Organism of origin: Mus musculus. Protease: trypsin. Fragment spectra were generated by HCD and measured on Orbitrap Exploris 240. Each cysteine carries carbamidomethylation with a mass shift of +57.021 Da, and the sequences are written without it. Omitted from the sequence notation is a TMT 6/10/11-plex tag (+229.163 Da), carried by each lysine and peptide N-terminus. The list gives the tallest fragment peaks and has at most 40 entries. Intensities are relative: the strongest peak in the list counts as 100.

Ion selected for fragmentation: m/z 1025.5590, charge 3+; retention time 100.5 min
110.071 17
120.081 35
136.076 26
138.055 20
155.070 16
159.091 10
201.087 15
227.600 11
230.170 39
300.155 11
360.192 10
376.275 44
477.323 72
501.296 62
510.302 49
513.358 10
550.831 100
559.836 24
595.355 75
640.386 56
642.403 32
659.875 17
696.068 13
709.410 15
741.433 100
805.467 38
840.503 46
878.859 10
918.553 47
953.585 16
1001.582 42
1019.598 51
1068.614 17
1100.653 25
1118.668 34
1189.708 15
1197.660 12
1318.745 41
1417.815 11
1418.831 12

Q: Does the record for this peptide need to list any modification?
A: The answer is no.

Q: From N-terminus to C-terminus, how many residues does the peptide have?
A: 23 residues in total.

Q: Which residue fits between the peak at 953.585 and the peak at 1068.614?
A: A gap of 115.029 fits aspartate (D), residue mass 115.027.

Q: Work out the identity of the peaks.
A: 136.08 is imm Y, 201.09 is int. AE, 230.17 is intact tag, 300.16 is int. VAE, 376.28 is y1+, 477.32 is y2+, 513.36 is b3+, 640.39 is y3+, 642.40 is b4+, 741.43 is y4+, 805.47 is b5+, 840.50 is y5+, 918.55 is b6+, 953.59 is y6+, 1001.58 is b7-H2O+, 1019.60 is b7+, 1068.61 is y7+, 1100.65 is b8-H2O+, 1118.67 is b8+, 1189.71 is b9+, 1197.66 is y8+, 1318.75 is b10+, 1417.82 is b11+

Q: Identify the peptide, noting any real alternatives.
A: GILEYLTVAEVVETMEDLVTYTK, probability 0.99

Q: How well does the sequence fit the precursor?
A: Calculated m/z: 1025.5590; error: 0.0 ppm.